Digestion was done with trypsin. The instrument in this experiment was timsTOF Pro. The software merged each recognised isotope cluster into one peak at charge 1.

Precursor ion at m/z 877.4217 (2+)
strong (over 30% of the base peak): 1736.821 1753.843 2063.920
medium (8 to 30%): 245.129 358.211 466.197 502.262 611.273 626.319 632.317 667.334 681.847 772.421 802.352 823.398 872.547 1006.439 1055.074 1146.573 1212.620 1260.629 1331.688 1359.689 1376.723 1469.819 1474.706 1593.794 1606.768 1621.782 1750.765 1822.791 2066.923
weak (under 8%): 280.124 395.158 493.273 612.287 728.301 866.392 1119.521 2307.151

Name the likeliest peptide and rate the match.
FPLYNLGFGHNVDFN [very high]

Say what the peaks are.
245.129 = b2; 280.124 = y2; 358.211 = b3; 395.158 = y3; 728.301 = y6-NH3; 802.352 = y7; 1006.439 = y9; 1119.521 = y10; 1146.573 = b10; 1260.629 = b11; 1331.688 = a12; 1359.689 = b12; 1474.706 = b13; 1593.794 = a14; 1606.768 = y14; 1621.782 = b14; 1753.843 = precursor

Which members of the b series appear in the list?
b2, b3, b10, b11, b12, b13 and b14.

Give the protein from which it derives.
Inter-alpha-trypsin inhibitor heavy chain H1 (ITIH1, P19827), residues 428 to 442.